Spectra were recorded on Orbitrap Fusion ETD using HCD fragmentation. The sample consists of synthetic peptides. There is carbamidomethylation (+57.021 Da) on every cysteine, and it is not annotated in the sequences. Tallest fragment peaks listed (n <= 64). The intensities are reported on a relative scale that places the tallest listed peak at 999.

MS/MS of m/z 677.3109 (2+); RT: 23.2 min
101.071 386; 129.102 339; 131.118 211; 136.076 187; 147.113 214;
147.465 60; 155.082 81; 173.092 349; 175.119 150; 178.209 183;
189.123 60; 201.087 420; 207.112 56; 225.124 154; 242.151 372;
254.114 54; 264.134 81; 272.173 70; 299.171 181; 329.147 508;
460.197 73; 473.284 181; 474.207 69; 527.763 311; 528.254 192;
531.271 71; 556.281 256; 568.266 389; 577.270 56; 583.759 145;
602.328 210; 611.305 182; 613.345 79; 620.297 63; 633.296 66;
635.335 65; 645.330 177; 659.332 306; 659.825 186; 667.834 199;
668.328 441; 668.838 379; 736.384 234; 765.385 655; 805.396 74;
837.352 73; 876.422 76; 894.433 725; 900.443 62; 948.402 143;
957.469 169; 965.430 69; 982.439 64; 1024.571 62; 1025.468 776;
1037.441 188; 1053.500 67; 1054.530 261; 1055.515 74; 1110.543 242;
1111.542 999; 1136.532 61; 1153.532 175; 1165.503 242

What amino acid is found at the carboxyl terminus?
The residue is alanine (A).

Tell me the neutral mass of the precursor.
M = (m/z − 1.00728) × 2 = 1352.607 Da.

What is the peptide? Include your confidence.
AEQMEYERQVA [99%]

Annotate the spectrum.
101.071 is imm(Q), 136.076 is imm(Y), 173.092 is a2, 189.123 is y2, 201.087 is b2, 299.171 is y3-H2O, 329.147 is b3, 473.284 is y4, 568.266 is y9-H2O²⁺, 577.270 is y9²⁺, 602.328 is y5, 765.385 is y6, 876.422 is y7-H2O, 894.433 is y7, 1025.468 is y8, 1037.441 is b8, 1153.532 is y9, 1165.503 is b9

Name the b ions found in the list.
b2, b3, b8 and b9.

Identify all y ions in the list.
y2, y4, y5, y6, y7, y8 and y9.

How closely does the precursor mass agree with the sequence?
A theoretical m/z of 677.3088 puts the error at +3.1 ppm.